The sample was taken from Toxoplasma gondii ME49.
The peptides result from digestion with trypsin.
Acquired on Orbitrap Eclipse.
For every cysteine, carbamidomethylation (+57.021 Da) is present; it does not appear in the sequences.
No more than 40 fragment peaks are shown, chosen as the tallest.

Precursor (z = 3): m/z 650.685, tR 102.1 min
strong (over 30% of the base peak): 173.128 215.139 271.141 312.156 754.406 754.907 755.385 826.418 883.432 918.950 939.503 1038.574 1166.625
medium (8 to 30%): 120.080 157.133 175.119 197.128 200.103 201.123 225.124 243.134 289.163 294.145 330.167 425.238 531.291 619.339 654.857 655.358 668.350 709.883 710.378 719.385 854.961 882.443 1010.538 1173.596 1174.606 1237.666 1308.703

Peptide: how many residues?
Number of residues: 18.

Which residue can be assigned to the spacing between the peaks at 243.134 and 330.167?
Here the gap is 87.033, a match for serine (S) with its residue mass of 87.032.

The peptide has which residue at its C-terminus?
Arginine, R.

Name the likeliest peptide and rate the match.
  ELSIAQAAQVLASHLENR	0.99

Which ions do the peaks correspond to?
y1	175.119
y2	289.163
y4	531.291
y5	668.350
y6	755.385
y7	826.418
y8	939.503
y9	1038.574
y10	1166.625
y11	1237.666
y11++	619.339
y12	1308.703
y12++	654.857
y14++	754.406
b2	243.134
b3	330.167
y13-H2O++	709.883
b2-H2O	225.124
b3-H2O	312.156
b4-H2O	425.238
a2	215.139
int. LS-CO	173.128
int. AQ	200.103
int. LS	201.123
int. AQA	271.141
y12++ isotope	655.358
y14++ isotope	754.907

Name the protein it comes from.
Transmembrane protein (TGME49_311210, S8EUS1), residues 1542 to 1559.